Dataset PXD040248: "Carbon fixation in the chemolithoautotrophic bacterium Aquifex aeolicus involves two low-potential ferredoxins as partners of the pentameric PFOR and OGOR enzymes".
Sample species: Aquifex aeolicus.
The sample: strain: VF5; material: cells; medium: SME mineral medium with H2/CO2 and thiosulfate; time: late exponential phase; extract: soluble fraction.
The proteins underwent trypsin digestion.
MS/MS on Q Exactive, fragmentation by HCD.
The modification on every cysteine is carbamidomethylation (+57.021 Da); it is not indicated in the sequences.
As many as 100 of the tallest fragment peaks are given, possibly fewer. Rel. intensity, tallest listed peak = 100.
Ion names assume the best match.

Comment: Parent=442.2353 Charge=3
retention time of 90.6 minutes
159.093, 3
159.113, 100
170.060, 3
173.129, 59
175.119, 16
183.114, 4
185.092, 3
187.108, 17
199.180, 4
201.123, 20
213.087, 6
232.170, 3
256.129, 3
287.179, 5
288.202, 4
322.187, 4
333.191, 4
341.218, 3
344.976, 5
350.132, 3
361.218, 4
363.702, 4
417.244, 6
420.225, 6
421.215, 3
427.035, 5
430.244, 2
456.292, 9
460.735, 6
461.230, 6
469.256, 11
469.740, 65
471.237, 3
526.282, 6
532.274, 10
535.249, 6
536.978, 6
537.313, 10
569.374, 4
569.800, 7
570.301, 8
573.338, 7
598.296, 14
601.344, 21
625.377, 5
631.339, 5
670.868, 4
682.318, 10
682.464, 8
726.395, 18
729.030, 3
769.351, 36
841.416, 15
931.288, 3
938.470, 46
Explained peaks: y1 +R at 175.119, y2 +F at 322.187, y3 +F at 469.256, y4 +E at 598.296, y5 +K at 726.395, y5++ at 363.702, y6 +D at 841.416, y6++ at 421.215, y7 +P at 938.470, y7++ at 469.740, y8++ +L at 526.282, y9++ +S at 569.800, b2 +SV at 187.108, y7-H2O++ at 460.735, y7-NH3++ at 461.230, b3-H2O at 256.129, a2 at 159.113, int PD-CO at 185.092, int PD at 213.087, y9++ iso1 at 570.301
Interpretation: SVSLPDKEFFR
Chance of being right: 99%
Mods: none
Chemical formula: C61H93N15O18
Theoretical neutral mass: 1323.6823 Da
Error: +1.3 ppm
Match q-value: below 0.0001
Species: Aquifex aeolicus
Probable co-eluting peptide: ISFDSWK (2+, m/z 441.72): b2 at 201.123, y2 at 333.191, y3 at 420.225, y4 at 535.249, y5 at 682.318, y6 at 769.351